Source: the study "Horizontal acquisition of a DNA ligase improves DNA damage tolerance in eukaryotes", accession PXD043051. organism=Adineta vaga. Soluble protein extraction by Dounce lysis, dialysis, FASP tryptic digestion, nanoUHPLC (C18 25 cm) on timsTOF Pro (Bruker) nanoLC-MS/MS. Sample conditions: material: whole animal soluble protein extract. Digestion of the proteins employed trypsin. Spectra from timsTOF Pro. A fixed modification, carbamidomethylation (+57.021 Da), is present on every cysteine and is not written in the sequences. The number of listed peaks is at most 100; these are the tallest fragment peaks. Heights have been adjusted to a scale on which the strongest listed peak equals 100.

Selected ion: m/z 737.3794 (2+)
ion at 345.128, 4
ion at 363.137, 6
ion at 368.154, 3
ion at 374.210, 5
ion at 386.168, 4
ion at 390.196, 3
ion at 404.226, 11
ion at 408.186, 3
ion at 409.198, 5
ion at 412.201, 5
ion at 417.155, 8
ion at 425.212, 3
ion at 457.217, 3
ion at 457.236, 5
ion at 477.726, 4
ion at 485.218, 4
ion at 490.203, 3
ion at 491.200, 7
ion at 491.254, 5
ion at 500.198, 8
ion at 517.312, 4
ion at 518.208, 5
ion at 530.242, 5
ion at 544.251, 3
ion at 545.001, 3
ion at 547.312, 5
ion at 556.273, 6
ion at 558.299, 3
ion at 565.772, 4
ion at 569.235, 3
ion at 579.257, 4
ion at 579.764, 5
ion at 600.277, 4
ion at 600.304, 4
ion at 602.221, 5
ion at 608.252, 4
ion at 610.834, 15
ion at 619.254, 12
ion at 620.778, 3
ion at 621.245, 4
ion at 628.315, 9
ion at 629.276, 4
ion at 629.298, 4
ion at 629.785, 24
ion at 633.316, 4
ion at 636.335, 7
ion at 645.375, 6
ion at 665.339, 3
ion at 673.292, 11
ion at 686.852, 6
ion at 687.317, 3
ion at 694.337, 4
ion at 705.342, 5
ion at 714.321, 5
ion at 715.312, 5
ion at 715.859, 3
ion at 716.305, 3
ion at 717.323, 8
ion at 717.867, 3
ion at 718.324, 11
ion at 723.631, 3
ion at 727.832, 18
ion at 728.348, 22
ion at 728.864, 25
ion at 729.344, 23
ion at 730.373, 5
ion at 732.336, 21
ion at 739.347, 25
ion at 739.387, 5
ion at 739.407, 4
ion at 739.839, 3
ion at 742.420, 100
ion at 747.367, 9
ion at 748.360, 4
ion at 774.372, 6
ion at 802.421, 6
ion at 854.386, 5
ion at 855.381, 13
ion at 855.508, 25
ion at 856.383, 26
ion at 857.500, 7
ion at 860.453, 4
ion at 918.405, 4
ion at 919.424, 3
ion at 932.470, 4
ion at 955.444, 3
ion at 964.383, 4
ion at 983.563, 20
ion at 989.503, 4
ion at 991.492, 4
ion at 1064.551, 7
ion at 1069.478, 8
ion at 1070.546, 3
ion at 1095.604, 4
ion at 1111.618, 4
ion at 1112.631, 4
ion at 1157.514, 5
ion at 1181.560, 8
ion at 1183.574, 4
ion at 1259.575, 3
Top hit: TTCQQLPQITQR (almost certain)
Elemental formula: C60H104N20O21S; Backbone bonds with an ion: 9 of 11; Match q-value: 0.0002; Observed mass: 1472.744 Da
Marked peaks: b3-H2O = 345.128, b3 = 363.137, y3 = 404.226, int. CQQ = 417.155, b4 = 491.200, y4 = 517.312, int. TCQQ = 518.208, int. CQQL = 530.242, y9-H2O(2+) = 547.312, b5-NH3 = 602.221, b5 = 619.254, y10(2+) = 636.335, y5 = 645.375, y11(2+) = 686.852, b6-H2O = 714.321, b6-NH3 = 715.312, prec-NH3(2+) = 728.864, b6 = 732.336, y6 = 742.420, y7 = 855.508, y8 = 983.563, b9 = 1070.546, y9 = 1111.618